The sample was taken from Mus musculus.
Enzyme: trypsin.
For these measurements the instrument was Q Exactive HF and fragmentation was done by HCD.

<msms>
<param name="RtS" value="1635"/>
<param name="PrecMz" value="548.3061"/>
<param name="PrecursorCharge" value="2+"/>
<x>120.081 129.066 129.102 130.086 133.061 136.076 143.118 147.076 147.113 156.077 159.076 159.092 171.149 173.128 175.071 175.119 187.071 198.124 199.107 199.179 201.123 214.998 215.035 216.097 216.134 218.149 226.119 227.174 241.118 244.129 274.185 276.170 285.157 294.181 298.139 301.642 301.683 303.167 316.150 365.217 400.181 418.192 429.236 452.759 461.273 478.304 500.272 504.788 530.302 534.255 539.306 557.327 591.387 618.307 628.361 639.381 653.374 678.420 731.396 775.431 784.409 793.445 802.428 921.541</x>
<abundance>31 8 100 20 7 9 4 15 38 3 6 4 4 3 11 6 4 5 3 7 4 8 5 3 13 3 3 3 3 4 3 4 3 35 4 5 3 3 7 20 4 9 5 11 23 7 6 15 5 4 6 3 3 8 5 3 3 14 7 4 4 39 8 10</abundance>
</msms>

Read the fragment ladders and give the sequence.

Since the precursor at m/z 548.3061 has charge 2+, its neutral mass is 1094.598 Da.

y ladder (C-terminus first), start = water + proton (19.018):
y1 147.113: +128.095 = K
y2 294.181: +147.068 = F
y3 365.217: +71.036 = A
y4 478.304: +113.087 = L/I
y5 591.387: +113.083 = L/I
y6 678.420: +87.033 = S
y7 793.445: +115.025 = D
y8 921.541: +128.096 = K
Subtracting the last y ion from MH+: 174.06 = maybe S + S

Reading from the N-terminal end, the b series starts at a proton (1.007):
b2 175.071: +174.064 = maybe S + S
b3 303.167: +128.096 = K
b4 418.192: +115.025 = D
b6 618.307: +200.115 = perhaps L/I + S, or T + V (order unknown)
b7 731.396: +113.089 = L/I
b8 802.428: +71.032 = A
Last b ion to whole peptide (MH+, less water): 275.17 = perhaps F + K (order unknown)

Result: [gap 174.064]KDSLLAFK, incomplete where a mass is shown. L = Leu or Ile.

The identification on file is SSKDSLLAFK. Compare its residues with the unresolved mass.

Gap 174.064 -> SS (174.064)
Whole peptide: calculated 1094.597 Da, measured 1094.598.

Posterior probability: 99%
Identified fragments:
m/z 120.081: imm F
m/z 129.102: y1-H2O
m/z 130.086: y1-NH3
m/z 147.076: a2
m/z 147.113: y1
m/z 173.128: internal SL-CO
m/z 175.071: b2
m/z 198.124: internal SK-H2O
m/z 199.179: internal LL-CO
m/z 201.123: internal SL
m/z 216.134: internal SK
m/z 227.174: internal LL
m/z 244.129: internal KD
m/z 276.170: y2-H2O
m/z 285.157: b3-H2O
m/z 294.181: y2
m/z 298.139: internal DSL-H2O
m/z 303.167: b3
m/z 316.150: internal DSL
m/z 365.217: y3
m/z 400.181: b4-H2O
m/z 418.192: b4
m/z 429.236: internal DSLL
m/z 452.759: y8-NH3(2+)
m/z 461.273: y8(2+)
m/z 478.304: y4
m/z 504.788: y9(2+)
m/z 539.306: parent-H2O(2+)
m/z 591.387: y5
m/z 618.307: b6
m/z 678.420: y6
m/z 731.396: b7
m/z 775.431: y7-H2O
m/z 793.445: y7
m/z 802.428: b8
m/z 921.541: y8